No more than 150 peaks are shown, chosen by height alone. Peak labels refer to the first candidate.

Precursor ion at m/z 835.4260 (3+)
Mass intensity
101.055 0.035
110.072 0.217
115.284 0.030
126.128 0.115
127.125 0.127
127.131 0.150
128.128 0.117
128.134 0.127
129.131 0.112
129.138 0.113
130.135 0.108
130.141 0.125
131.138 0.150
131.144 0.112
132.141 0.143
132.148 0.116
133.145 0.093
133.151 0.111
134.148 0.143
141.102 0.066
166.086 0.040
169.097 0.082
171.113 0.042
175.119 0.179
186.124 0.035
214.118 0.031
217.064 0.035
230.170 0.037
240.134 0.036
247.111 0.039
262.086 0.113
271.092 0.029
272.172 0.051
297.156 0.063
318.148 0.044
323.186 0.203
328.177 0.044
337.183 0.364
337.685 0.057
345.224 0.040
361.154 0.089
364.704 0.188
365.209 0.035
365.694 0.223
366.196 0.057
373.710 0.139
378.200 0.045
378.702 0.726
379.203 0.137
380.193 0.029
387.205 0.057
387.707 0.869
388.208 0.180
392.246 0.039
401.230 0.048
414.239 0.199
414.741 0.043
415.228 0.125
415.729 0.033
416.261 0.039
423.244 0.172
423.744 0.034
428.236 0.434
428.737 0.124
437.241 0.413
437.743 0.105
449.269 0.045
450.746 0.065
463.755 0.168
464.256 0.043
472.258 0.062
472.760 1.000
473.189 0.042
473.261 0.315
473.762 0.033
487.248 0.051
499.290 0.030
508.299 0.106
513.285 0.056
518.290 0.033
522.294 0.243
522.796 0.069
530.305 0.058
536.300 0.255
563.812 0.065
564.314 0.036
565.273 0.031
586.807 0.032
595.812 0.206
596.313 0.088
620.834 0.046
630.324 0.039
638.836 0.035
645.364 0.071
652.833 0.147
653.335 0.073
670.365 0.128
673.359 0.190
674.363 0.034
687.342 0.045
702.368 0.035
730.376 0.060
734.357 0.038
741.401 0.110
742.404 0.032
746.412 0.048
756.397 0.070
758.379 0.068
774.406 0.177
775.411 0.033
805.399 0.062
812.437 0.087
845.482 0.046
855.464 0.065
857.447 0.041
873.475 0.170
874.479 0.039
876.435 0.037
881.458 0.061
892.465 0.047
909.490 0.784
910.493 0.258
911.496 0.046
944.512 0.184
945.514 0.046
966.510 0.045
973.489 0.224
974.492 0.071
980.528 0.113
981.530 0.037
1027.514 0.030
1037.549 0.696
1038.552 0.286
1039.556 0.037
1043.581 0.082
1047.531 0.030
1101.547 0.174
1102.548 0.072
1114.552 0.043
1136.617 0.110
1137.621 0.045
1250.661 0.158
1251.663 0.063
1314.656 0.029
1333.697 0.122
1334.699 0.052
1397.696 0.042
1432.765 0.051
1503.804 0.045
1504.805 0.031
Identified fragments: 472.760 (b7++) | 387.707 (b5++) | 909.490 (y10-CH4SO) | 378.702 (b5-H2O++) | 1037.549 (y12-CH4SO) | 428.236 (b6-H2O++) | 437.241 (b6++) | 337.183 (b4++) | 473.261 (b7++ isotope) | 1038.552 (y12-CH4SO isotope) | 910.493 (y10-CH4SO isotope) | 536.300 (b3) | 522.294 (b8++) | 973.489 (y10) | 110.072 (immonium H) | 595.812 (b9++) | 673.359 (b4) | 944.512 (b7) | 388.208 (b5++ isotope) | 175.119 (y1) | 774.406 (b5) | 1101.547 (y12) | 873.475 (b6) | 463.755 (b7-H2O++) | 1250.661 (y14-CH4SO) | 131.138 (reporter) | 127.131 (reporter) | 652.833 (b10++) | 134.148 (reporter) | 132.141 (reporter) | 379.203 (b5-H2O++ isotope) | 670.365 (y7-CH4SO) | 127.125 (reporter) | 128.134 (reporter) | 130.141 (reporter) | 428.737 (b6-H2O++ isotope) | 128.128 (reporter) | 132.148 (reporter) | 126.128 (reporter) | 262.086 (int M[Oxidation]N) | 129.138 (reporter) | 980.528 (y11-CH4SO) | 131.144 (reporter) | 129.131 (reporter) | 133.151 (reporter) | 741.401 (y8-CH4SO) | 1136.617 (y13-CH4SO) | 130.135 (reporter) | 437.743 (b6++ isotope) | 133.145 (reporter) | 361.154 (int VM[Oxidation]N) | 596.313 (b9++ isotope) | 812.437 (y9-CH4SO) | 169.097 (int AP) | 1043.581 (b8) | 653.335 (b10++ isotope) | 1102.548 (y12 isotope) | 974.492 (y10 isotope) | 645.364 (a4) | 756.397 (b5-H2O) | 522.796 (b8++ isotope) | 141.102 (int AP-CO) | 855.464 (b6-H2O) | 297.156 (int GAPA) | 1251.663 (y14-CH4SO isotope) | 805.399 (y8) | 530.305 (y5) | 337.685 (b4++ isotope) | 487.248 (y10++) | 746.412 (a5) | 845.482 (a6) | 945.514 (b7 isotope) | 911.496 (y10-CH4SO 2nd isotope) | 1137.621 (y13-CH4SO isotope) | 449.269 (b2) | 328.177 (b4-H2O++) | 318.148 (int AVM[Oxidation]) | 464.256 (b7-H2O++ isotope) | 1397.696 (y15-CH4SO) | 171.113 (int VA) | 345.224 (y3) | 247.111 (int VM[Oxidation]) | 416.261 (y4) | 392.246 (b1) | 874.479 (b6 isotope) | 734.357 (y7) | 876.435 (y9) | 1039.556 (y12-CH4SO 2nd isotope) | 981.530 (y11-CH4SO isotope) | 240.134 (int APA) | 186.124 (int NV-CO) | 702.368 (b11++) | 674.363 (b4 isotope) | 518.290 (b3-H2O) | 473.762 (b7++ 2nd isotope) | 775.411 (b5 isotope) | 742.404 (y8-CH4SO isotope) | 586.807 (b9-H2O++) | 214.118 (int NV) | 1314.656 (y14)
Top hit: [TMTpro]-SGSHTVAVM[Oxidation]NVGAPAAGM[Oxidation]NAAVR 99%
Modified residues: a TMTpro tag on the N-terminus, oxidation on M9 and oxidation on M18; Monoisotopic mass: 2503.2596 Da; Precursor mass error: -1.4 ppm; Intensity explained: 82%; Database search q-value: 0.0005; Protein: ATP-dependent 6-phosphofructokinase, muscle type (PFKM, P08237); Taxon: Homo sapiens; Precursor neutral mass: 2503.256 Da; Order taken from the database: G12-A13, G17-M18, A21-V22

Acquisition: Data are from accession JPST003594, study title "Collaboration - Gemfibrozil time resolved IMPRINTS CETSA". The specimen is from Homo sapiens. Sample conditions: strain: PC3; fraction: 8. The sample was digested using trypsin. Mass spectrometer Q Exactive, fragmentation HCD.